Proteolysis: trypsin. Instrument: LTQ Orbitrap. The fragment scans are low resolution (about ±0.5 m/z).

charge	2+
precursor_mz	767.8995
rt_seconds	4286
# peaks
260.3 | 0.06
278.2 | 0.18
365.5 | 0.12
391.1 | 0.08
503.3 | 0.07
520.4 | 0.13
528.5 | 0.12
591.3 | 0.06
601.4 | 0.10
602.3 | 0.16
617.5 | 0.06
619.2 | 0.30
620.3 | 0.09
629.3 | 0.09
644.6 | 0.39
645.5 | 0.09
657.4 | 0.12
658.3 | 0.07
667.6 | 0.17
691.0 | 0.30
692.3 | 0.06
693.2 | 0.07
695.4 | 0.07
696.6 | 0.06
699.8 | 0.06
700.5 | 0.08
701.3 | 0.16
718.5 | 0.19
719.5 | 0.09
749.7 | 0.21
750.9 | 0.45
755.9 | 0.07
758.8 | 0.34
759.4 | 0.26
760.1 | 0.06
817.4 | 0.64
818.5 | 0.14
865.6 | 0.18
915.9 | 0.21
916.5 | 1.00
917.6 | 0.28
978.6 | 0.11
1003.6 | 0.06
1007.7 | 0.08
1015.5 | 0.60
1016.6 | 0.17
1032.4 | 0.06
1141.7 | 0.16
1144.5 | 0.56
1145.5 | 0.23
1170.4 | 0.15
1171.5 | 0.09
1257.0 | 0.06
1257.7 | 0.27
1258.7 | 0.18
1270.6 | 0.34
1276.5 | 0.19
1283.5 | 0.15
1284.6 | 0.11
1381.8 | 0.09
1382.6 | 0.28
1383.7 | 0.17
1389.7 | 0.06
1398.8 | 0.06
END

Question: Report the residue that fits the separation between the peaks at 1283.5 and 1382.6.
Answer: Gap: 99.1 | Match: valine (V) | Residue mass: 99.1

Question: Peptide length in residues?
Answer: A total of 12 residues.

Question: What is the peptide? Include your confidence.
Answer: YNIEVVC(+57.02)EYIVK(+6.02)
Estimated confidence: 0.99

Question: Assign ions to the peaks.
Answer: 278.2 (b2) | 391.1 (b3) | 503.3 (b4-NH3) | 520.4 (b4) | 591.3 (a5) | 601.4 (b5-H2O) | 602.3 (b5-NH3) | 619.2 (b5) | 620.3 (b5 M+1) | 629.3 (y10(2+)) | 657.4 (y5) | 658.3 (y5 M+1) | 701.3 (b6-NH3) | 718.5 (b6) | 719.5 (b6 M+1) | 758.8 (precursor-H2O(2+)) | 817.4 (y6) | 818.5 (y6 M+1) | 916.5 (y7) | 917.6 (y7 M+1) | 1015.5 (y8) | 1016.6 (y8 M+1) | 1144.5 (y9) | 1145.5 (y9 M+1) | 1170.4 (b9) | 1171.5 (b9 M+1) | 1257.7 (y10) | 1258.7 (y10 M+1) | 1283.5 (b10) | 1284.6 (b10 M+1) | 1382.6 (b11) | 1383.7 (b11 M+1)